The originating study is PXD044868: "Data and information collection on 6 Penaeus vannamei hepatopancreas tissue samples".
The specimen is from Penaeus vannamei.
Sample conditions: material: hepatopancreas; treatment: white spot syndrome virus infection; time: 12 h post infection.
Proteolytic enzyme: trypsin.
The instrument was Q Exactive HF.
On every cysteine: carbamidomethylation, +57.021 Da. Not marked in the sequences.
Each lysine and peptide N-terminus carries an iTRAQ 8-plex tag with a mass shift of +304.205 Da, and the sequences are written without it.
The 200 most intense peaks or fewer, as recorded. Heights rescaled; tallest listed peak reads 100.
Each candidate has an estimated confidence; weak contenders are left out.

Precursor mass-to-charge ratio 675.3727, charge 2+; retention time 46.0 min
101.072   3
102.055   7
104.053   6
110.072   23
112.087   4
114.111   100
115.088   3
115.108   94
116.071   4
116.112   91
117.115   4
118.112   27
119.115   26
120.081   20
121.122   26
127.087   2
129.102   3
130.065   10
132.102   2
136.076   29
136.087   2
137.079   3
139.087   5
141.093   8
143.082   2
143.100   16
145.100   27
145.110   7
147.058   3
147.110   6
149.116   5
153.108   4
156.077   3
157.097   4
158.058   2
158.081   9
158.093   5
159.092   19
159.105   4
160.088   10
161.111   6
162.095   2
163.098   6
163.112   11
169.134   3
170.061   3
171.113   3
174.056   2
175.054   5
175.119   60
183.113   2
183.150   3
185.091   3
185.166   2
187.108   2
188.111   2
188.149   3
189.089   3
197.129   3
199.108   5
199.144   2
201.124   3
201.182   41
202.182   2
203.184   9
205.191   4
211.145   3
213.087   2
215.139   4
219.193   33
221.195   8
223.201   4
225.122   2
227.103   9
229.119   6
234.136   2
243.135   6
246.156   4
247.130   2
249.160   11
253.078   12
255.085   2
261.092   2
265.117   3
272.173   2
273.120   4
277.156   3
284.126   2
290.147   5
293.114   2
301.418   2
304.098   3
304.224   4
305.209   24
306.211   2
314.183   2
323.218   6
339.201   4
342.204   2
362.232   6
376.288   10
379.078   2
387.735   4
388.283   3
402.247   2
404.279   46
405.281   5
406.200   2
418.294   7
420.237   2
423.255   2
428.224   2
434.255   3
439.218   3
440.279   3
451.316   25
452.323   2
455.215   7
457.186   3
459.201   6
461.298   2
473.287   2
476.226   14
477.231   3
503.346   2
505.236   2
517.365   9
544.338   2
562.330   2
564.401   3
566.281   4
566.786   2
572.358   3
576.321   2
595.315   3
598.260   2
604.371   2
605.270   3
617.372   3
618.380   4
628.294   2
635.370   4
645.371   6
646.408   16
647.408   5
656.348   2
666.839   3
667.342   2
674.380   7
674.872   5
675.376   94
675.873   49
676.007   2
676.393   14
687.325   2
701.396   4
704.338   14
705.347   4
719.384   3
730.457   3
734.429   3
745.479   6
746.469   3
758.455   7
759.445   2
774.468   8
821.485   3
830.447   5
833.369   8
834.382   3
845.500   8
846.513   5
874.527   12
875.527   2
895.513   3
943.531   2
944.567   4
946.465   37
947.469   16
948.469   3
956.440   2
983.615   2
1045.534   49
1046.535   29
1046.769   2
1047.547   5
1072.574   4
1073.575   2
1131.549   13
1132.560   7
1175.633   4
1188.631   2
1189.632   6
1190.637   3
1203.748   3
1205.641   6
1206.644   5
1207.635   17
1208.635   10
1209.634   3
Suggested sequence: VLEVEWDR
Confidence in the match: very strong, 99%
PTMs: only the fixed ones | Chemical formula: C54[13C]7H96N15[15N]O18 | Calculated monoisotopic mass: 1348.7294 Da | Intensity explained: 47% | Cleavages seen: 7 of 7 | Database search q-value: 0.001 | Protein match: Protein unzipped (C7M84_025165, A0A3R7MG31) | Residues: 127-134 | Taxon: Penaeus vannamei | Residues whose order the peaks leave open: none
Peak identities: 175.119 (y1 +R), 290.147 (y2 +D), 476.226 (y3 +W), 605.270 (y4 +E), 704.338 (y5 +V), 946.465 (y7 +LE), 404.279 (b1 +V), 517.365 (b2 +L), 646.408 (b3 +E), 745.479 (b4 +V), 874.527 (b5 +E), 1175.633 (b7 +WD), 158.093 (y1-NH3), 273.120 (y2-NH3), 459.201 (y3-NH3), 376.288 (a1), 675.376 (precursor^2), 342.204 (internal LEV), 102.055 (imm E), 112.087 (imm R-NH3), 159.092 (imm W), 114.111 (tag reporter), 115.108 (tag reporter), 116.112 (tag reporter), 117.115 (tag reporter), 118.112 (tag reporter), 119.115 (tag reporter), 121.122 (tag reporter), 405.281 (b1 iso1), 477.231 (y3 iso1), 647.408 (b3 iso1), 675.873 (precursor^2 iso1), 705.347 (y5 iso1), 875.527 (b5 iso1), 947.469 (y7 iso1), 948.469 (y7 iso2)